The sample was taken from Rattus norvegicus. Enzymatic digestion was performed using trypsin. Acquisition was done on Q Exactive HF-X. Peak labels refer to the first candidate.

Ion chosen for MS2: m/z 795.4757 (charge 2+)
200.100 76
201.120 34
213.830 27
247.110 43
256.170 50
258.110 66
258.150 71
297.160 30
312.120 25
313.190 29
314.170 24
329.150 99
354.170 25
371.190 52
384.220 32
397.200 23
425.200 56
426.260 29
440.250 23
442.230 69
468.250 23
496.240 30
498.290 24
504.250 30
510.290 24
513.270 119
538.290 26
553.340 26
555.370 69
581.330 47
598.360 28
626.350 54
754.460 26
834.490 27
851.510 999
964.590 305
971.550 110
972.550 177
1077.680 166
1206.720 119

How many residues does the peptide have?
15 residues.

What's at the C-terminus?
Arginine, written R.

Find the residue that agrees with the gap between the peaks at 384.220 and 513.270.
The gap comes to 129.050. The residue that fits is glutamate (E), residue mass 129.043.

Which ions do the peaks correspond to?
555.370: y5, 754.460: y7 +QA, 851.510: y8 +P, 426.260: y8^2+, 964.590: y9 +L, 1077.680: y10 +I, 1206.720: y11 +E, 256.170: b3 +ALA, 384.220: b4 +Q, 513.270: b5 +E, 626.350: b6 +I, 834.490: y8-NH3, 496.240: b5-NH3, 598.360: a6, 258.110: int(QE), 313.190: int(LAQ), 442.230: int(LAQE)

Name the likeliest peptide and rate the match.
#1 ALAQEILPQAPIAVR	high